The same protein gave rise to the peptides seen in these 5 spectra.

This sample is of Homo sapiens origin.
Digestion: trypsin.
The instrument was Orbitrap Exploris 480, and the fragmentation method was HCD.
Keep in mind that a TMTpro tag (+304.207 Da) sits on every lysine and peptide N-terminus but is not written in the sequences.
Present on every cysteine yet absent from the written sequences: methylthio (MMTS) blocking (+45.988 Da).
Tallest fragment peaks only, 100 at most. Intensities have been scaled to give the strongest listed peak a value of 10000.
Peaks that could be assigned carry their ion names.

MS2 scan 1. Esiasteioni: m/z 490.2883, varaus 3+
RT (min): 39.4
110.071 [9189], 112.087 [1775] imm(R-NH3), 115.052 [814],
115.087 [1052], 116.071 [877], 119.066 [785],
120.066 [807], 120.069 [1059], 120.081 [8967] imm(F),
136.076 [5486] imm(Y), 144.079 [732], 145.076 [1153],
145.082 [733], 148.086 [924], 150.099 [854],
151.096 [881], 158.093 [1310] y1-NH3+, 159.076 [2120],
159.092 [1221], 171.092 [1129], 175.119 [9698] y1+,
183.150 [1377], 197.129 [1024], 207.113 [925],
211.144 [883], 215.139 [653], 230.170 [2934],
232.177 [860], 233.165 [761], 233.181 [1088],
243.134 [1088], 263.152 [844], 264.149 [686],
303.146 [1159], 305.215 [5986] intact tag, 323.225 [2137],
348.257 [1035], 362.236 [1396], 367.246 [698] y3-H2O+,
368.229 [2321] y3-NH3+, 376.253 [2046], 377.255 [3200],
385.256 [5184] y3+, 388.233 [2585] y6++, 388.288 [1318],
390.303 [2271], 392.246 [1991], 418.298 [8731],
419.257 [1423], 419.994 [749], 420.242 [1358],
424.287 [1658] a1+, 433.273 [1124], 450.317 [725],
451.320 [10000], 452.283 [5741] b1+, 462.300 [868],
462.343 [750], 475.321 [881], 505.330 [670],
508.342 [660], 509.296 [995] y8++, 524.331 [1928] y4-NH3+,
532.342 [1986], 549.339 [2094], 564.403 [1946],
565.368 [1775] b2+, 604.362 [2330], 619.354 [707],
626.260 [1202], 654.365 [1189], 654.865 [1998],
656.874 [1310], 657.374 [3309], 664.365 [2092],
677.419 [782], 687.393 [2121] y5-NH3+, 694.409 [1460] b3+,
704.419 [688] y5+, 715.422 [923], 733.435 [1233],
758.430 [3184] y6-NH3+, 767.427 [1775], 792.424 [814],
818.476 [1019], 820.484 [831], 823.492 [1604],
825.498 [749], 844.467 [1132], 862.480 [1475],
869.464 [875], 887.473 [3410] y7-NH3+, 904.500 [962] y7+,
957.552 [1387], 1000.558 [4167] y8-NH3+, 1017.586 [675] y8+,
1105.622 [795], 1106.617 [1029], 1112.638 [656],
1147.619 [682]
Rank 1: FLEAYRPIR
Estimated probability: 99%

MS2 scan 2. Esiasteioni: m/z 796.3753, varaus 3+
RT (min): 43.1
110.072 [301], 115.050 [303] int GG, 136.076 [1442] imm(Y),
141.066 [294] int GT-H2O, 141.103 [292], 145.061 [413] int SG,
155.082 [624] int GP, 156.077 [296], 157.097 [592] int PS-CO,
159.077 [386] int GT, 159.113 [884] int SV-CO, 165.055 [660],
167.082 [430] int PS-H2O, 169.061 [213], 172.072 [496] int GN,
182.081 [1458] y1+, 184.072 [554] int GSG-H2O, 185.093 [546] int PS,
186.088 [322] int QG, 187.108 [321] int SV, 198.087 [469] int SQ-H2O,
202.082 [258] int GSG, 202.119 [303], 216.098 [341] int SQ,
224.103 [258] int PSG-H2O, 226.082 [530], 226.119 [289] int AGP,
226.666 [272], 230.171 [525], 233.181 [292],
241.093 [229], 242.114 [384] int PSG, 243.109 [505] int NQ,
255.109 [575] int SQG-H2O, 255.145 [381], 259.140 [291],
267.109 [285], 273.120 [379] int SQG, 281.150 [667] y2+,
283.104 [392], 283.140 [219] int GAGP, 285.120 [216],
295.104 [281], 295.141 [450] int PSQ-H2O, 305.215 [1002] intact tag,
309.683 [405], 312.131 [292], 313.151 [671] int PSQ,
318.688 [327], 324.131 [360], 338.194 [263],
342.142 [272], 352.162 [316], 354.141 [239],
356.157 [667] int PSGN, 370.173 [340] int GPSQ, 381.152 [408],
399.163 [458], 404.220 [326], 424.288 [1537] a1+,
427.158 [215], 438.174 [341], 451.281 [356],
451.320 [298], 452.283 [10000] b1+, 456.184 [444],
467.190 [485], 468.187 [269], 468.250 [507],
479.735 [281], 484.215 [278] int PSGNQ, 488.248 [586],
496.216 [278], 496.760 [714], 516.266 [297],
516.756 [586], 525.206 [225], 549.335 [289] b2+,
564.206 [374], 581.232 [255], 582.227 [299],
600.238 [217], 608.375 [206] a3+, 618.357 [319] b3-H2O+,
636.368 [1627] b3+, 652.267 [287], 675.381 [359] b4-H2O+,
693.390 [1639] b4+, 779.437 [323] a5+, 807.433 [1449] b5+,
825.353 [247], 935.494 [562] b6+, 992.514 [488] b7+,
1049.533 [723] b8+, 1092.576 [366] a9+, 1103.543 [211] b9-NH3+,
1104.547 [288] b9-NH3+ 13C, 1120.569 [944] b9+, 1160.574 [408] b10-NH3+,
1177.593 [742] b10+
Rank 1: FPSGNQGGAGPSQGSGGGTGGSVY
Estimated probability: 99%

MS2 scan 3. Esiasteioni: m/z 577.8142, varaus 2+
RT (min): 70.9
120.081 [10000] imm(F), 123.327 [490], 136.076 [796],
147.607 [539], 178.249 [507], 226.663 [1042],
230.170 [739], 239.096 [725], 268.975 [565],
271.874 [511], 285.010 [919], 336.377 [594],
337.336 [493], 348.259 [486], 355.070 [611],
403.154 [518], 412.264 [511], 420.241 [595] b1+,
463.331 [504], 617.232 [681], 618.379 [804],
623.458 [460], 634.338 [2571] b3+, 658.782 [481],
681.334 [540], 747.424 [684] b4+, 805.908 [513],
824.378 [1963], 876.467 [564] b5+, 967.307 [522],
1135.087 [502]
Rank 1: DVDLEFL
Estimated probability: 90%

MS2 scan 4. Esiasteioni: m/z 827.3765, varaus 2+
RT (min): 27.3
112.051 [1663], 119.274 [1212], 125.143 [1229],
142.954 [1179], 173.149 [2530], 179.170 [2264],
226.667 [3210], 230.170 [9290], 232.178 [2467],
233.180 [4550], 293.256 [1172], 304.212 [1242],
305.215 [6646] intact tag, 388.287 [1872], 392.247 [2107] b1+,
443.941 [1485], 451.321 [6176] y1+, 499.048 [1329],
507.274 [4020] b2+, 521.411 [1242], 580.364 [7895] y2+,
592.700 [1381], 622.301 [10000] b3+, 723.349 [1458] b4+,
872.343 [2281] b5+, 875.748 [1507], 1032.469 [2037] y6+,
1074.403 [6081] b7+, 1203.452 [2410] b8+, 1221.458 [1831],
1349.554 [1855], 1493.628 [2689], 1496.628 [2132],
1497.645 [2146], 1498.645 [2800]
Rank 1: SDDTCSDEK
Estimated probability: 99%

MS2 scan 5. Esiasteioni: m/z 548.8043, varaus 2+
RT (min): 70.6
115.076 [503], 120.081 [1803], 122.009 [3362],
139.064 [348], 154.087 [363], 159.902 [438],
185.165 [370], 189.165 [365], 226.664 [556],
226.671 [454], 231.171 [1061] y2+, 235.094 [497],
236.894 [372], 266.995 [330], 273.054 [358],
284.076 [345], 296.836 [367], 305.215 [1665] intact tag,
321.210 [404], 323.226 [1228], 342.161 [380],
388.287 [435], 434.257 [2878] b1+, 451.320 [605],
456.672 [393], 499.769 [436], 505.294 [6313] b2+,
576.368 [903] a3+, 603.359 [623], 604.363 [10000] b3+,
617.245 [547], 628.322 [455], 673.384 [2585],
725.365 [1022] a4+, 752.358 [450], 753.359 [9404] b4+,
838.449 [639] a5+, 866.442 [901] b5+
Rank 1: EAVCIVL
Estimated probability: 90%

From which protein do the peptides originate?
Transitional endoplasmic reticulum ATPase (VCP, P55072).

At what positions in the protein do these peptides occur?
EAVCIVL (66-72), SDDTCSDEK (73-81), FLEAYRPIR (139-147), DVDLEFL (669-675), FPSGNQGGAGPSQGSGGGTGGSVY (773-796).

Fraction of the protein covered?
Together they cover 56 out of 806 residues (7%).